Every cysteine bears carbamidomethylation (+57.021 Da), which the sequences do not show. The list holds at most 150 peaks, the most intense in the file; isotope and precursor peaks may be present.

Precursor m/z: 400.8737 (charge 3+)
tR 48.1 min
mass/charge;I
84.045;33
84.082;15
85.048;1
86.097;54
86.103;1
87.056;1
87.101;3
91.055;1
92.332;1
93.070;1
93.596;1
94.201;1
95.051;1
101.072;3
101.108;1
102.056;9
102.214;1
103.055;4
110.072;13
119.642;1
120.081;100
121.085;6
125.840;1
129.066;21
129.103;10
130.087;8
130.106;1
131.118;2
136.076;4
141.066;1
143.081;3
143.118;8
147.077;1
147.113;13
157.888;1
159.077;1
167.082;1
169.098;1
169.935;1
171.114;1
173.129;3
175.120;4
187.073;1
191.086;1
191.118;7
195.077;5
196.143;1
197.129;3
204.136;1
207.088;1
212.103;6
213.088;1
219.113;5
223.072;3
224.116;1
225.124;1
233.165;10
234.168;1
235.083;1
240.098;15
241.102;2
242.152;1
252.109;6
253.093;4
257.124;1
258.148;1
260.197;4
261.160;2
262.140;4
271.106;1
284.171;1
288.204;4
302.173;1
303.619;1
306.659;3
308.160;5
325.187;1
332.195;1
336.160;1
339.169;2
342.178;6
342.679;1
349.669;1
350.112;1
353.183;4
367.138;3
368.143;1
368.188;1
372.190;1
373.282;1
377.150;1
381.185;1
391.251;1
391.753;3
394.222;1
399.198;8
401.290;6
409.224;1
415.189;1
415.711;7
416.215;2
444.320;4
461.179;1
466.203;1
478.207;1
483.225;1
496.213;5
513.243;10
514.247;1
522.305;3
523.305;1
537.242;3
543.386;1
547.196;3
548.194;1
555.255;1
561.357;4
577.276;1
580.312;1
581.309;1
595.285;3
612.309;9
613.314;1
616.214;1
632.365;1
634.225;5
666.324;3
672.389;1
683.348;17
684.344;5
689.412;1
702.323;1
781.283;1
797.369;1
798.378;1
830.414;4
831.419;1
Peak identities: y1 at 147.113, y2 at 262.140, y3 at 399.198, y4 at 513.243, y4²⁺ at 257.124, y5 at 612.309, y5²⁺ at 306.659, y6 at 683.348, y6²⁺ at 342.178, y7 at 830.414, y7²⁺ at 415.711, y1-H2O at 129.103, y1-NH3 at 130.087, y3-H2O at 381.185, y4-NH3 at 496.213, y5-NH3 at 595.285, y6-NH3 at 666.324, b2-H2O at 240.098, b3-H2O at 353.183, a1 at 102.056, internal AV-CO at 143.118, internal AV at 171.114, internal FA-CO at 191.118, internal FA at 219.113, internal NH-CO at 224.116, internal LF-CO at 233.165, internal QL at 242.152, internal NH at 252.109, internal HD at 253.093, internal LF at 261.160, internal LFA at 332.195, internal NHD at 367.138, internal VNHD at 466.203, imm. E-H2O at 84.045, imm. K-NH3 at 84.082, imm. L/I at 86.097, imm. N at 87.056, imm. Q at 101.072, imm. K at 101.108, imm. H at 110.072, imm. F at 120.081, imm. E-H2O isotope at 85.048, imm. L/I isotope at 87.101, imm. F isotope at 121.085, y1-H2O isotope at 130.106, internal LF-CO isotope at 234.168, b2-H2O isotope at 241.102, y6²⁺ isotope at 342.679, internal NHD isotope at 368.143, y7²⁺ isotope at 416.215, y4 isotope at 514.247, y5 isotope at 613.314, y7 isotope at 831.419
Putative peptide: EQLFAVNHDK, probability 99%
PTMs: none
Precursor mass error: +4.8 ppm
Matched intensity: 73%
Backbone bonds with an ion: 7 of 9
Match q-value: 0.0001

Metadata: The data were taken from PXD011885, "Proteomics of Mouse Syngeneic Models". The sample material stems from Mus musculus. The proteins underwent trypsin digestion. The instrument in this experiment was Q Exactive; ions were fragmented by HCD.